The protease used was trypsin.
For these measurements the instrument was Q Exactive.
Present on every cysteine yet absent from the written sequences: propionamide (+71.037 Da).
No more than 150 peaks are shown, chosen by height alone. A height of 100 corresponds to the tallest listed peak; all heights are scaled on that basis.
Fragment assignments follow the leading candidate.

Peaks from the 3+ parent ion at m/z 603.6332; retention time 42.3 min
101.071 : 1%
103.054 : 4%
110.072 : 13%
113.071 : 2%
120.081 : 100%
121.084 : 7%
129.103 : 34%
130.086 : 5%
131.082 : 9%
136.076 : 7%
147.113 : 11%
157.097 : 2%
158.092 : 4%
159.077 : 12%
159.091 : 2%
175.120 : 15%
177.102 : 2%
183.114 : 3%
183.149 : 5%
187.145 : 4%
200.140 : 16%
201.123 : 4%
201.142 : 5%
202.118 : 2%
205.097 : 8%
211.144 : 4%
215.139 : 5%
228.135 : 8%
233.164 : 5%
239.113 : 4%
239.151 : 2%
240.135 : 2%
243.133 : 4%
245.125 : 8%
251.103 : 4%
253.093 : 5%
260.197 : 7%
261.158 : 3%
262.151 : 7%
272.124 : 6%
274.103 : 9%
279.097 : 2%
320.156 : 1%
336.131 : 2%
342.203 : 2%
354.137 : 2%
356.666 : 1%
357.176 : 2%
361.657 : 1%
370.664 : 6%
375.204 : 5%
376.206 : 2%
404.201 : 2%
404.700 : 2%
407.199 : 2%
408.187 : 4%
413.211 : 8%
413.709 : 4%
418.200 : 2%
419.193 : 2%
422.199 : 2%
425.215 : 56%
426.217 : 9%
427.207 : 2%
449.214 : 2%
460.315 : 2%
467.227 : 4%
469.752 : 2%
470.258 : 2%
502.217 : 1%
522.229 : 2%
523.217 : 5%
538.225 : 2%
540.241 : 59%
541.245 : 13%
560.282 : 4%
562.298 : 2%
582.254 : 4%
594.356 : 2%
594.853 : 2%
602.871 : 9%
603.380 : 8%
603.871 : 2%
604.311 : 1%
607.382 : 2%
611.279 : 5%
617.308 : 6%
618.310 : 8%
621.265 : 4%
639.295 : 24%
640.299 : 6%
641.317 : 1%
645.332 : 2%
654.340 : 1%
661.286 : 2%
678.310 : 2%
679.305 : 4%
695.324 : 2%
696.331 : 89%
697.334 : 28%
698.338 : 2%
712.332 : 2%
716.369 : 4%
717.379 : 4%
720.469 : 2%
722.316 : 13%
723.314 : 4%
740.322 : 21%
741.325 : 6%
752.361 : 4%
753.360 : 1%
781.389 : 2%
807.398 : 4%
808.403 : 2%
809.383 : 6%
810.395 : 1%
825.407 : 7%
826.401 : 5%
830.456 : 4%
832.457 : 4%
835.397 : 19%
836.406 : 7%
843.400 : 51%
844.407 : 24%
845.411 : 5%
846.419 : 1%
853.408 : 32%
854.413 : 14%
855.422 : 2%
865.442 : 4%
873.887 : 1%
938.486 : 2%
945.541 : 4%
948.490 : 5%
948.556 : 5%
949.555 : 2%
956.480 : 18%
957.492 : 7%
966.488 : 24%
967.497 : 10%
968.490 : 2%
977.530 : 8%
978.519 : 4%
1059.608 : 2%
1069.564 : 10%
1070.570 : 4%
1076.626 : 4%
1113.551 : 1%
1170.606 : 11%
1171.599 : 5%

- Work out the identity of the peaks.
  y1: 175.120
y2: 262.151
y3: 425.215
y4: 540.241
y5++: 320.156
y6: 696.331
y7: 843.400
y7++: 422.199
y8: 956.480
y9: 1069.564
y10: 1170.606
y11++: 654.340
b2: 159.077
b3: 274.103
b5: 502.217
b7: 740.322
b7++: 370.664
b8: 853.408
b8++: 427.207
b9: 966.488
b10: 1113.551
y1-NH3: 158.092
y2-NH3: 245.125
y3-H2O: 407.199
y3-NH3: 408.187
y4-H2O: 522.229
y4-NH3: 523.217
y6-NH3: 679.305
y11-H2O++: 645.332
b6-H2O: 621.265
b7-H2O: 722.316
b7-H2O++: 361.657
b8-H2O: 835.397
b8-H2O++: 418.200
a2: 131.082
a8: 825.407
internal GV-CO: 129.103
internal GV: 157.097
internal FG-CO: 177.102
internal TL-CO: 187.145
internal FG: 205.097
internal TL: 215.139
internal LF-CO: 233.164
internal HT: 239.113
internal YS: 251.103
internal DH: 253.093
internal LF: 261.158
internal GVD: 272.124
internal DY: 279.097
internal FGVD: 419.193
internal IDHT: 467.227
H immonium: 110.072
F immonium: 120.081
Y immonium: 136.076
F immonium M+1: 121.084
y3 M+1: 426.217
y4 M+1: 541.245
y6 M+1: 697.334
y6 M+2: 698.338
b7-H2O M+1: 723.314
b7 M+1: 741.325
b8-H2O M+1: 836.406
y7 M+1: 844.407
y7 M+2: 845.411
y7 M+3: 846.419
b8 M+1: 854.413
b8 M+2: 855.422
b9 M+1: 967.497
y9 M+1: 1070.570

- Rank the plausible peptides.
  TGDIDHTLLFGVDYSR
Conf.: secure
Probable second peptide in the scan: KQDIIFSILK (2+), giving y1 147.113, y2 260.197, y4 460.315, y5 607.382, y6 720.469, b7 832.457, b8 945.541